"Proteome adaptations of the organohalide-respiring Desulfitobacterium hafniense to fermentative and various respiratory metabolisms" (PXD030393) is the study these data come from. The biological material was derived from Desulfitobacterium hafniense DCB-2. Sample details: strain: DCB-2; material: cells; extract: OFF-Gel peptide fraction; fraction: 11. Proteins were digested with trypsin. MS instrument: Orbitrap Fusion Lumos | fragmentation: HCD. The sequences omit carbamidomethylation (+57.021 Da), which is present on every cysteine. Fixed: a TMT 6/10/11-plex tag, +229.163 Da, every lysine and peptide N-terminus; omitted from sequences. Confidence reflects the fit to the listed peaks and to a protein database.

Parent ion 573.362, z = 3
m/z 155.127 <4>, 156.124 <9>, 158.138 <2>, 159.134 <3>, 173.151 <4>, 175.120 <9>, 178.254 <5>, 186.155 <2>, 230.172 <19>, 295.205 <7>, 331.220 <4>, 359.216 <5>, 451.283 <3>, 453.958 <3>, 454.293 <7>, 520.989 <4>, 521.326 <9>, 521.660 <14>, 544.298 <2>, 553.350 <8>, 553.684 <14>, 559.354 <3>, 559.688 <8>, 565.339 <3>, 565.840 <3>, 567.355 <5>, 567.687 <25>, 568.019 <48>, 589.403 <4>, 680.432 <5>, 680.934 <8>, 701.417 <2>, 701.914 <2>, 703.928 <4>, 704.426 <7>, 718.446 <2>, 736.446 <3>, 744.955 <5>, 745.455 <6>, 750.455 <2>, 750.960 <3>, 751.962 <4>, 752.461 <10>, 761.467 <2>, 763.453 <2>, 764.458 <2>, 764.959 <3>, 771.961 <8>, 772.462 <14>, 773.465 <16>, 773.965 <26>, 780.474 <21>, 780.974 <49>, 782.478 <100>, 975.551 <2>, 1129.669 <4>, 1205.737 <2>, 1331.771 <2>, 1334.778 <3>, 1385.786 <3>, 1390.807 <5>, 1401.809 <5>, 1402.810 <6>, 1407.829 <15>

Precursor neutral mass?
With 1.00728 as the proton mass, (m/z − 1.00728) × 3 = 1717.064 Da.

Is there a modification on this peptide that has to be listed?
No, there is none to report.

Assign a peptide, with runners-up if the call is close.
EGQKVEGKR
Estimated probability: 99%

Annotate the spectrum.
y1 at 175.120, cleaved tag at 230.172, y3^2+ at 295.205, a1 at 331.220, b1 at 359.216, b4^2+ at 451.283, y8^3+ at 453.958, b3 at 544.298, b6^2+ at 565.339, b6^2+ M+1 at 565.840, precursor-H2O^3+ at 567.355, precursor-NH3^3+ at 567.687, precursor-NH3^3+ M+1 at 568.019, y3 at 589.403, y8^2+ at 680.432, y8^2+ M+1 at 680.934, y4-NH3 at 701.417, y4 at 718.446, b6 at 1129.669